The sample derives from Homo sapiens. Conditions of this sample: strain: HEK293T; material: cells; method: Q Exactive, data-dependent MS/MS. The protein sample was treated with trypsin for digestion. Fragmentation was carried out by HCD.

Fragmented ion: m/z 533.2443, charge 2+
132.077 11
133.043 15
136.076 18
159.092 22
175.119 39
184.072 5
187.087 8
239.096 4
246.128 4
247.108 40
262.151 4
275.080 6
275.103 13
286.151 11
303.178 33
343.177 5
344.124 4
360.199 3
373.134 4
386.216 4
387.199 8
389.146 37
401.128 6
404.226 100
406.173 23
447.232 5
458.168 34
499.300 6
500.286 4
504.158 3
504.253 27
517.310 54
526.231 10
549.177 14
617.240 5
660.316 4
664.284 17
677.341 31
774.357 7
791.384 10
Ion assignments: 175.119: y1 +R | 303.178: y2 +Q | 404.226: y3 +T | 517.310: y4 +L | 677.341: y5 +C[Carbamidomethyl] | 791.384: y6 +N | 275.103: b2 +[Gln->pyro-Glu]-QY | 389.146: b3 +N | 549.177: b4 +C[Carbamidomethyl] | 286.151: y2-NH3 | 386.216: y3-H2O | 387.199: y3-NH3 | 499.300: y4-H2O | 500.286: y4-NH3 | 660.316: y5-NH3 | 774.357: y6-NH3 | 247.108: a2 | 275.080: internal-NC[Carbamidomethyl] | 133.043: C(cam) immonium | 136.076: Y immonium
Interpretation: [Gln->pyro-Glu]-QYNC[Carbamidomethyl]LTQR - 99%
PTMs: cyclisation to pyroglutamate on the N-terminus and carbamidomethylation on C4 | Formula: C44H68N14O15S | Share of listed intensity explained: 69% | Observed mass: 1064.474 Da | Residues the ladder does not order: Q1-Y2